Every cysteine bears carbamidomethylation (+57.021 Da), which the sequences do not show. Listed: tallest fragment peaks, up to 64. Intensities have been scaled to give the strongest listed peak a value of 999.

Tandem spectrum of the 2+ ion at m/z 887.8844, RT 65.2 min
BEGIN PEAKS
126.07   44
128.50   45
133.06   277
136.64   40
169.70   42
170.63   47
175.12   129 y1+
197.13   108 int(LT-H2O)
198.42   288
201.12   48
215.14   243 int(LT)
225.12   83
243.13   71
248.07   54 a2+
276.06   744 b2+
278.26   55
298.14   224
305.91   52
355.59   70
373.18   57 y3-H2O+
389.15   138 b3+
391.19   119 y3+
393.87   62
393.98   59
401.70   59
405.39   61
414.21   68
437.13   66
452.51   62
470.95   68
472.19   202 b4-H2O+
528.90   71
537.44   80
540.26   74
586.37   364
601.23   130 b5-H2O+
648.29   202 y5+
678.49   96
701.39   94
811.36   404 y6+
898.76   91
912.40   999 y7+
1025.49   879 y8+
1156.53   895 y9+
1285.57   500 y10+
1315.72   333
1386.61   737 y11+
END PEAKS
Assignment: DCLTEMLTYQESER
P(correct): 0.99
Mods: only the fixed ones
Formula: C72H115N19O29S2
Precursor mass error: -0.4 ppm
Cleavages seen: 10 of 13
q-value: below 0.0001
Protein: Coatomer subunit beta (A0A3Q0KKR9)
Protein positions: 689-702
Protein's organism: Schistosoma mansoni
Residues whose order the peaks leave open: D1-C2, Q10-E11, S12-E13

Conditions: organism=Schistosoma mansoni. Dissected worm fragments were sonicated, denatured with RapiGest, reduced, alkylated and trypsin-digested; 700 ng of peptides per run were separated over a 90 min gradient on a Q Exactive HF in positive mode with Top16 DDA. Recorded for this sample: material: esophageal fragment of adult worm; time: adult, 45 days after mouse infection. Enzyme: trypsin. The measurements were made on Q Exactive HF.